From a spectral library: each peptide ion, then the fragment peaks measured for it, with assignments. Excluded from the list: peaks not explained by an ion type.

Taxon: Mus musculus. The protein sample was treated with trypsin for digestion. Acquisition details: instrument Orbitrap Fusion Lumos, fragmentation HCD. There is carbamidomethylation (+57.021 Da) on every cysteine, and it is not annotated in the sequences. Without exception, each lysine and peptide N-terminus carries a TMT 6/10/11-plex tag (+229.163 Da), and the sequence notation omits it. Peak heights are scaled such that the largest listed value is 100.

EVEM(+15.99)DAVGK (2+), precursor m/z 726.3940
230.170 15 = cleaved tag
331.218 5 = a1
359.213 14 = b1
376.276 4 = y1
430.286 6 = a2
433.297 13 = y2
458.281 7 = b2
532.366 5 = y3
559.329 6 = a3
587.324 9 = b3
603.403 15 = y4
670.361 2 = b4-CH4SO
694.395 100 = p-CH4SO^2+
717.389 1 = p-H2O^2+
718.429 5 = y5
785.387 17 = b5-CH4SO
801.466 7 = y6-CH4SO
849.385 3 = b5
856.424 9 = b6-CH4SO
920.422 2 = b6
930.508 7 = y7-CH4SO
955.492 8 = b7-CH4SO
1012.514 2 = b8-CH4SO
1019.492 1 = b7
1029.576 6 = y8-CH4SO
Confidence: firm, 99%

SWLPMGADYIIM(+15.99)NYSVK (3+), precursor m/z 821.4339
136.075 39 = Imm-Y
159.092 3 = Imm-W
230.170 47 = cleaved tag
244.092 5 = GAD internal
251.102 4 = YS internal
261.126 3 = IM(+15.99) internal
262.086 4 = M(+15.99)N internal
278.113 3 = NY internal
286.122 4 = PMG internal
317.202 8 = b1
376.276 64 = y1
472.186 21 = PMGAD internal
475.287 5 = a2
475.344 18 = y2
485.270 3 = b2-H2O
503.281 27 = b2
562.376 41 = y3
588.370 10 = a3
616.365 91 = b3
713.417 3 = b4
725.441 23 = y4
839.482 27 = y5
844.458 16 = b5
901.481 7 = b6
922.519 19 = y6-CH4SO
972.517 8 = b7
986.516 6 = y6
1035.603 15 = y7-CH4SO
1087.544 100 = b8
1099.602 4 = y7
1222.611 8 = a9
1250.608 37 = b9
1363.693 11 = b10
Confidence: firm, 99%

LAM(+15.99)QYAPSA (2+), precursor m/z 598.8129
136.076 58 = Imm-Y
159.076 3 = y2-H2O
177.087 20 = y2
230.170 30 = cleaved tag
256.129 7 = y3-H2O
274.140 96 = y3
315.260 10 = a1
343.254 26 = b1
345.177 4 = y4
386.296 5 = a2
414.292 55 = b2
497.329 27 = b3-CH4SO
561.327 63 = b3
625.387 63 = b4-CH4SO
661.390 25 = a4
689.385 100 = b4
788.450 69 = b5-CH4SO
824.453 28 = a5
852.448 56 = b5
859.487 32 = b6-CH4SO
895.491 12 = a6
923.485 21 = b6
Confidence: firm, 99%

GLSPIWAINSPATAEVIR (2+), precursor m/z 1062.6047
159.092 10 = Imm-W
175.119 26 = y1
183.149 7 = PI-CO internal
185.092 3 = SP internal
211.144 6 = PI internal
228.134 3 = IN internal
230.170 42 = cleaved tag
252.134 5 = PAT-H2O internal
258.124 5 = WA internal
259.197 8 = a1
270.145 5 = PAT internal
271.177 6 = y2-NH3
287.192 44 = b1
288.203 4 = y2
298.176 4 = LSP internal
302.135 4 = TAE internal
341.182 4 = PATA internal
372.281 45 = a2
387.272 19 = y3
397.223 7 = PIW internal
400.276 59 = b2
459.313 33 = a3
468.261 14 = PIWA internal
469.297 13 = b3-H2O
470.225 12 = PATAE internal
484.255 3 = SPIW internal
487.308 87 = b3
516.314 3 = y4
556.365 3 = a4
566.350 4 = b4-H2O
569.293 7 = PATAEV internal
581.346 4 = PIWAI internal
584.361 4 = b4
587.352 8 = y5
669.450 40 = a5
688.400 5 = y6
697.445 63 = b5
759.437 3 = y7
839.462 6 = y8-NH3
855.529 28 = a6
856.489 41 = y8
883.524 44 = b6
926.498 3 = y9-NH3
926.567 7 = a7
943.520 31 = y9
954.561 58 = b7
1039.651 4 = a8
1040.536 12 = y10-NH3
1053.597 8 = p-H2O^2+
1057.564 54 = y10
1067.644 23 = b8
1153.694 3 = a9
1170.647 52 = y11
1181.688 18 = b9
1224.656 3 = y12-NH3
1240.721 6 = a10
1241.685 73 = y12
1250.708 4 = b10-H2O
1268.721 17 = b10
1410.742 4 = y13-NH3
1427.764 85 = y13
1540.848 16 = y14
1619.889 6 = y15-H2O
1637.901 100 = y15
1706.918 5 = y16-H2O
1724.932 39 = y16
1737.933 3 = b15
1836.996 3 = b16
1838.014 9 = y17
Confidence: firm, 99%

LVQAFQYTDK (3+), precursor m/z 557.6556
120.081 73 = Imm-F
136.076 29 = Imm-Y
191.118 3 = AF-CO internal
219.113 2 = AF internal
230.170 32 = cleaved tag
276.134 3 = FQ internal
315.260 8 = a1
343.254 22 = b1
359.250 1 = y1-NH3
376.276 50 = y1
414.328 5 = a2
433.235 3 = y5-H2O^2+
442.323 39 = b2
473.290 1 = y2-H2O
491.303 34 = y2
542.386 7 = a3
570.382 84 = b3
574.341 2 = y3-H2O
592.351 47 = y3
613.424 14 = a4
624.392 3 = b4-NH3
641.419 100 = b4
737.404 5 = y4-H2O
755.414 35 = y4
760.492 11 = a5
771.463 1 = b5-NH3
788.487 27 = b5
865.459 3 = y5-H2O
866.445 13 = y5-NH3
883.472 7 = y5
888.549 5 = a6
916.545 14 = b6
Confidence: firm, 99%

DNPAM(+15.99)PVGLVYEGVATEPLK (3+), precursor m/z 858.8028
136.076 14 = Imm-Y
143.118 3 = GL-CO internal
169.133 18 = PV-CO internal
171.113 3 = GL internal
187.071 3 = EG internal
197.128 5 = PV internal
230.170 20 = cleaved tag
235.144 3 = VY-CO internal
254.150 27 = PVG internal
263.139 2 = VY internal
265.119 4 = YE-CO internal
270.181 3 = VGL internal
293.113 11 = YE internal
293.710 3 = y3^2+
345.197 6 = b1
350.135 9 = YEG internal
367.234 9 = PVGL internal
376.276 47 = y1
431.245 3 = a2
459.240 24 = b2
466.302 4 = PVGLV internal
489.360 10 = y2
556.292 6 = b3
568.404 3 = y3-H2O
586.413 100 = y3
599.335 6 = a4
627.330 36 = b4
697.445 7 = y4-H2O
710.367 24 = b5-CH4SO
715.455 10 = y4
774.365 90 = b5
816.502 24 = y5
869.532 4 = y6-H2O
887.540 20 = y6
906.487 6 = b7-CH4SO
942.490 4 = a7
943.492 4 = a7 M+1
963.510 6 = b8-CH4SO
970.486 8 = b7
971.489 8 = b7 M+1
1025.618 2 = y8-H2O
1027.508 19 = b8
1028.510 19 = b8 M+1
1043.629 8 = y8
1044.632 8 = y8 M+1
1076.594 6 = b9-CH4SO
1077.596 8 = b9-CH4SO M+1
1112.595 2 = a9
1113.599 3 = a9 M+1
1140.591 13 = b9
1141.593 17 = b9 M+1
1172.666 2 = y9
1173.674 3 = y9 M+1
1175.661 5 = b10-CH4SO
1176.664 7 = b10-CH4SO M+1
1239.661 8 = b10
1240.663 10 = b10 M+1
Confidence: firm, 99%